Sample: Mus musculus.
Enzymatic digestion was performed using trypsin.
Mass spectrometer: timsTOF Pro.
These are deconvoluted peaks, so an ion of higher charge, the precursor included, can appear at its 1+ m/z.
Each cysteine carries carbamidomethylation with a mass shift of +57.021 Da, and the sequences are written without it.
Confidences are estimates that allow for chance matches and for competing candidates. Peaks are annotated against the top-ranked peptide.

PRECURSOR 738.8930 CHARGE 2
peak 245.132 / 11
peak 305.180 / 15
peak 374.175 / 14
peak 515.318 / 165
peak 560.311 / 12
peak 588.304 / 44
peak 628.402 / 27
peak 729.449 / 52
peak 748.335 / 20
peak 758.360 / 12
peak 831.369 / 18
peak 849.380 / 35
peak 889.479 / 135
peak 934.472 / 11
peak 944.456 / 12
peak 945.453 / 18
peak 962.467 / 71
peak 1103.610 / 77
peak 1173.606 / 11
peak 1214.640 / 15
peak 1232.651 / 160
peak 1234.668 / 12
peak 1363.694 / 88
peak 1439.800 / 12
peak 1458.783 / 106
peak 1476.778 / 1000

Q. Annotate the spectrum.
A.
y3 305.180
y5 515.318
y6 628.402
y7 729.449
y8 889.479
y9 1103.610
y10 1232.651
y11 1363.694
b2 245.132
b3 374.175
b4 588.304
b5 748.335
b6 849.380
b7 962.467
y10-H2O 1214.640
b6-H2O 831.369
b7-H2O 944.456
a4 560.311
a7 934.472
prec 1476.778

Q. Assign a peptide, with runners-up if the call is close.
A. IMEK(+86.04)CTLPLTGK 0.90

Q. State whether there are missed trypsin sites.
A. None were missed.

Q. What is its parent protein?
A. Succinyl-CoA:3-ketoacid coenzyme A transferase 1, mitochondrial (Oxct1, Q9D0K2), residues 452 to 463.

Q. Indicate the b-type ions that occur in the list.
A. b2, b3, b4, b5, b6 and b7.